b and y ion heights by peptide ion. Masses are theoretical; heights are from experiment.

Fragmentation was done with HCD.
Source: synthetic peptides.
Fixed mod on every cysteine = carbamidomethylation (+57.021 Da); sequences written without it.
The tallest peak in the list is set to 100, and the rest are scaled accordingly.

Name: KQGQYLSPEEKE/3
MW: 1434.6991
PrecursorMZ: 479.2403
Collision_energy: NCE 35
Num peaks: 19
148.060 20 y1+
221.624 2 b4++
257.161 6 b2+
276.155 36 y2+
303.156 3 b5++
314.182 2 b3+
316.150 85 y5++
359.666 9 y6++
403.214 10 b7++
405.198 31 y3+
442.241 33 b4+
534.241 18 y4+
580.783 4 b10++
590.280 2 y10++
605.304 100 b5+
631.293 90 y5+
718.325 46 y6+
805.420 5 b7+
831.409 4 y7+

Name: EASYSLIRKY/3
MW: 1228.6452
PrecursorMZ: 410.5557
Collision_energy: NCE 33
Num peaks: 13
182.081 12 y1+
290.184 3 y4++
310.176 7 y2+
346.726 12 y5++
390.242 44 y6++
466.277 20 y3+
471.774 20 y7++
515.290 17 y8++
550.809 1 y9++
579.361 64 y4+
692.445 31 y5+
779.477 100 y6+
942.541 5 y7+

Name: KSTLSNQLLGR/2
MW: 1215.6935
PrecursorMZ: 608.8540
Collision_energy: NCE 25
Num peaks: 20
175.119 12 y1+
216.134 21 b2+
232.140 25 y2+
317.182 6 b3+
345.224 15 y3+
430.266 17 b4+
458.309 12 y4+
501.291 3 y9++
517.298 5 b5+
544.807 8 y10++
586.367 11 y5+
631.341 3 b6+
700.410 24 y6+
759.400 3 b7+
787.442 71 y7+
872.484 9 b8+
900.526 28 y8+
985.568 11 b9+
1001.574 52 y9+
1088.606 100 y10+

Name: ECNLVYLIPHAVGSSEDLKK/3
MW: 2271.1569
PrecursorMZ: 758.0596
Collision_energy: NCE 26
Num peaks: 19
147.113 5 y1+
290.081 12 b2+
388.292 4 y3+
404.123 9 b3+
517.208 9 b4+
585.809 8 y11++
616.276 8 b5+
634.336 59 y12++
690.878 25 y13++
747.420 20 y14++
806.425 2 y7+
828.951 100 y15++
863.447 8 y8+
878.486 55 y16++
935.028 9 y17++
962.515 5 y9+
992.049 23 y18++
1033.552 5 y10+
1267.664 23 y12+

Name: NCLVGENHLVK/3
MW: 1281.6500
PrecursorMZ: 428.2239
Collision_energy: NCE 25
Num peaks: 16
147.113 9 y1+
246.181 5 y2+
275.081 25 b2+
305.687 6 y5++
359.265 3 y3+
370.208 2 y6++
388.165 8 b3+
398.719 66 y7++
448.253 100 y8++
496.324 2 y4+
504.795 34 y9++
584.811 10 y10++
610.367 5 y5+
739.410 3 y6+
796.431 43 y7+
895.500 9 y8+

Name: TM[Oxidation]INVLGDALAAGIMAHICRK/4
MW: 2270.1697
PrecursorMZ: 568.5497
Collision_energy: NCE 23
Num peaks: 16
147.113 3 y1+
447.581 9 y12+++
463.245 3 y3+
514.778 3 y8++
543.289 43 y9++
575.286 46 b5+
578.808 60 y10++
614.326 100 y11++
670.868 29 y12++
688.370 11 b6+
706.387 14 y13++
763.900 11 y14++
792.411 54 y15++
848.953 3 y16++
860.418 14 b8+
931.455 29 b9+

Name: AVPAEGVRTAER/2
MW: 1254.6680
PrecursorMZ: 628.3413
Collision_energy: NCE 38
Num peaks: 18
171.113 6 b2+
175.119 37 y1+
268.166 1 b3+
375.199 3 y3+
394.722 23 y7++
459.244 4 y8++
476.246 6 y4+
494.762 1 y9++
543.289 100 y10++
592.823 6 y11++
632.347 3 y5+
780.436 1 b8+
788.437 2 y7+
917.480 2 y8+
952.521 1 b10+
988.517 2 y9+
1081.564 9 b11+
1085.570 8 y10+

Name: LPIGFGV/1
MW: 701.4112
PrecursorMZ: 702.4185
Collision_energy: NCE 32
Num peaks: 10
175.108 12 y2+
211.144 92 b2+
322.176 9 y3+
324.228 25 b3+
379.198 13 y4+
381.250 50 b4+
492.282 9 y5+
528.318 27 b5+
585.340 12 b6+
589.334 100 y6+

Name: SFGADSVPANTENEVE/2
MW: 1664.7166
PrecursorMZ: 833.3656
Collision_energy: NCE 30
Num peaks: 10
148.060 42 y1+
235.108 28 b2+
247.129 57 y2+
292.129 25 b3+
363.166 19 b4+
478.193 41 b5+
565.225 18 b6+
664.294 32 b7+
1002.437 100 y9+
1419.602 9 b14+

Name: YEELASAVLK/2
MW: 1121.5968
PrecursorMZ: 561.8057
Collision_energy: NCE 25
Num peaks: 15
147.113 5 y1+
260.197 6 y2+
293.113 80 b2+
359.265 3 y3+
422.156 29 b3+
430.302 4 y4+
480.274 1 y9++
517.334 19 y5+
535.240 8 b4+
588.372 44 y6+
606.277 3 b5+
701.456 34 y7+
830.498 100 y8+
863.415 1 b8+
959.541 17 y9+

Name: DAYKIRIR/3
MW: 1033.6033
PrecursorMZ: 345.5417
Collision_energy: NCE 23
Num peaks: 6
175.119 2 y1+
187.071 6 b2+
279.198 6 y4++
343.245 24 y5++
424.777 100 y6++
460.295 19 y7++

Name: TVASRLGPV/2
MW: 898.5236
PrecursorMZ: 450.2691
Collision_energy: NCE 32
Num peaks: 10
118.086 2 y1+
201.123 12 b2+
215.139 6 y2+
272.160 2 y3+
515.294 1 b5+
541.346 2 y5+
628.378 13 y6+
685.399 3 b7+
699.415 100 y7+
798.483 3 y8+

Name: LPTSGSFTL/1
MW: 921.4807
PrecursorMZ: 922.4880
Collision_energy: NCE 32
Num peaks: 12
211.144 50 b2+
233.150 27 y2+
312.192 32 b3+
380.218 9 y3+
399.224 28 b4+
456.245 27 b5+
543.277 43 b6+
611.304 13 y6+
690.346 33 b7+
712.351 9 y7+
791.393 51 b8+
809.404 100 y8+